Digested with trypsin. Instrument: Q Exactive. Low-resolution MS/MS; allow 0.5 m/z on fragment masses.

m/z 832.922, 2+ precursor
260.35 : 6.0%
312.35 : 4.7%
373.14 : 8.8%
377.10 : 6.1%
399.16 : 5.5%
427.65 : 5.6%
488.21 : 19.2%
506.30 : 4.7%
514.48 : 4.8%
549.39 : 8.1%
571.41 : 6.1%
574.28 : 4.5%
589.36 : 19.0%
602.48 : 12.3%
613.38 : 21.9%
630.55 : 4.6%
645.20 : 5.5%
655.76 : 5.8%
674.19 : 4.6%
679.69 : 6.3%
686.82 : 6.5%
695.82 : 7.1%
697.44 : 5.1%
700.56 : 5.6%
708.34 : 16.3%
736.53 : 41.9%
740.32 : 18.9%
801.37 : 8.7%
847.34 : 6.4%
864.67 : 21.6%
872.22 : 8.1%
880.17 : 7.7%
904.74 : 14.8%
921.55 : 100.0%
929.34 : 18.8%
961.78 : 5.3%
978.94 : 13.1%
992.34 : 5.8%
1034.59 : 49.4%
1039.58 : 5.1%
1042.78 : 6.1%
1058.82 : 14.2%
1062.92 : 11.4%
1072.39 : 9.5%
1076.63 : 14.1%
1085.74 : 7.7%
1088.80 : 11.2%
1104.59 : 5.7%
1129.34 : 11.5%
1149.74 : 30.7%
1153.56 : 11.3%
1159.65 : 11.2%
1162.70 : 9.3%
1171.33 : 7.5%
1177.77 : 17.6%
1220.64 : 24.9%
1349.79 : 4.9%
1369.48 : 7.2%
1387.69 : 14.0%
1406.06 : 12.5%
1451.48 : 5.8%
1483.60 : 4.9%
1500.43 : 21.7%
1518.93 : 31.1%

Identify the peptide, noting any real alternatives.
  VDTEADLGQFTDIIK [high, 99%]

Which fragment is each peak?
260.35 -> y2, 373.14 -> y3, 488.21 -> y4 or a5, 571.41 -> y5-H2O, 589.36 -> y5, 613.38 -> b6-H2O, 736.53 -> y6, 801.37 -> b8, 864.67 -> y7, 921.55 -> y8, 929.34 -> b9, 1034.59 -> y9, 1076.63 -> b10, 1149.74 -> y10, 1159.65 -> b11-H2O, 1177.77 -> b11, 1220.64 -> y11, 1349.79 -> y12, 1387.69 -> b13-H2O, 1518.93 -> b14

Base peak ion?
The ion at m/z 921.55 is y8, corresponding to the last 8 residues (GQFTDIIK), charge 1+.

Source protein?
Monocyte differentiation antigen CD14 (Cd14, P10810), residues 69 to 83.

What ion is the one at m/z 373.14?
The peak at m/z 373.14 belongs to y3, i.e. the last 3 residues (IIK), charge 1+.

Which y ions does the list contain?
y2, y3, y5, y6, y7, y8, y9, y10, y11 and y12.